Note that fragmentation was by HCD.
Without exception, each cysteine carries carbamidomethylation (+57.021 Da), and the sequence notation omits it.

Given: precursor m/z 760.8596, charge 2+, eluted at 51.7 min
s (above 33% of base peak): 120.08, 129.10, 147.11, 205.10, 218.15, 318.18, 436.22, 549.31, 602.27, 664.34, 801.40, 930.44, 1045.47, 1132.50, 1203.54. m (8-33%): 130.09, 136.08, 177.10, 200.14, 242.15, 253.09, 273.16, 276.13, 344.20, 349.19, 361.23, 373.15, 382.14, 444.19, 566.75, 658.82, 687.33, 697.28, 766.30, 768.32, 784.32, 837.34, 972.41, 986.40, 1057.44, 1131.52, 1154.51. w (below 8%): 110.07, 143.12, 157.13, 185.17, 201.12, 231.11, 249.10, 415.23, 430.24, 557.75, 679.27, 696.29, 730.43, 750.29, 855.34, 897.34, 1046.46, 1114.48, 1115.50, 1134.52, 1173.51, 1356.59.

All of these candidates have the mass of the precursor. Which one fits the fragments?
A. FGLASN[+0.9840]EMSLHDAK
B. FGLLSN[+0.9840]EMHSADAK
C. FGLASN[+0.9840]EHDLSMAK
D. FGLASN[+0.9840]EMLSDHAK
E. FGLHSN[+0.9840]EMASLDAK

Best fit: C
How many b and y ions does each candidate match? 13 for A, 8 for B, 18 for C, 13 for D and 8 for E.

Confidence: near certain, 99%
Marked peaks: {"147.11": "y1", "218.15": "y2", "349.19": "y3", "436.22": "y4", "549.31": "y5", "664.34": "y6", "801.40": "y7", "930.44": "y8", "1045.47": "y9", "1132.50": "y10", "566.75": "y10 2+", "1203.54": "y11", "602.27": "y11 2+", "658.82": "y12 2+", "687.33": "y13 2+", "205.10": "b2", "318.18": "b3", "972.41": "b9", "129.10": "y1-H2O", "130.09": "y1-NH3", "200.14": "y2-H2O", "201.12": "y2-NH3", "1114.48": "y10-H2O", "557.75": "y10-H2O 2+", "1154.51": "b11-H2O", "1356.59": "b13-H2O", "177.10": "a2", "242.15": "int. GLA", "253.09": "int. HD", "382.14": "int. N[+0.9840]EH", "110.07": "Imm-H", "120.08": "Imm-F"}